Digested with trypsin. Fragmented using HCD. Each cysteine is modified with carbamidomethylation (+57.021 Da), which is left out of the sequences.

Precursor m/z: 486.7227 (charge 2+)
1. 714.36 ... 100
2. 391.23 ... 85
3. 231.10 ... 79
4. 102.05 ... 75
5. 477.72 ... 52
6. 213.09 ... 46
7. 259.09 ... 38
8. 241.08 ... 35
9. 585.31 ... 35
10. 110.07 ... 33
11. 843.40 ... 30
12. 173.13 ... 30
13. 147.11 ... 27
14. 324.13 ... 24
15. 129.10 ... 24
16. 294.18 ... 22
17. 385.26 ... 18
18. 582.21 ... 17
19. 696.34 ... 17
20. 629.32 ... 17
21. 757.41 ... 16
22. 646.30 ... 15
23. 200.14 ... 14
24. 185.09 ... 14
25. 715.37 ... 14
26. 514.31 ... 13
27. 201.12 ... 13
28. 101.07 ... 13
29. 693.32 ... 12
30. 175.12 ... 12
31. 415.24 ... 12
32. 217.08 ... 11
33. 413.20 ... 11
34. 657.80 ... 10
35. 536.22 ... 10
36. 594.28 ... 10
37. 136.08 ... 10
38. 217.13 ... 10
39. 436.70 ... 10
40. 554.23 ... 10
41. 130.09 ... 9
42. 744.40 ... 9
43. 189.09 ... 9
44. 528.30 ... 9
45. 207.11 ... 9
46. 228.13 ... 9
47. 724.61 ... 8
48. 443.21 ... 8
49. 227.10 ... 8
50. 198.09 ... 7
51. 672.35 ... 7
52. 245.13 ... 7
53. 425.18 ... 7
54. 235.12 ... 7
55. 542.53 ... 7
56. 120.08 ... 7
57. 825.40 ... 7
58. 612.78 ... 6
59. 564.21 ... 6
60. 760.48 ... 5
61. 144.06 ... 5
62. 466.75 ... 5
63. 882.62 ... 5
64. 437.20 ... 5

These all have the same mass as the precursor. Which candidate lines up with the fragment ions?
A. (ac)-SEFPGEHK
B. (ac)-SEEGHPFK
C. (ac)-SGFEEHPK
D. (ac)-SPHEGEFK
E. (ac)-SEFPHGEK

The answer is B, (ac)-SEEGHPFK. Matches among the b and y ions: 4 for A, 8 for B, 2 for C, 4 for D and 4 for E.

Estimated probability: 99%
Ion assignments: a1 (102.05); immonium H (110.07); immonium F (120.08); y1-H2O (129.10); y1-NH3 (130.09); y1 (147.11); internal-PF-CO (217.13); a2 (231.10); internal-HP (235.12); b2-H2O (241.08); internal-PF (245.13); b2 (259.09); y2 (294.18); internal-EGH (324.13); y3 (391.23); y7-H2O++ (413.20); precursor-H2O++ (477.72); b5-H2O (564.21); b5 (582.21); y5 (585.31); y6-H2O (696.34); y6 (714.36); y7 (843.40)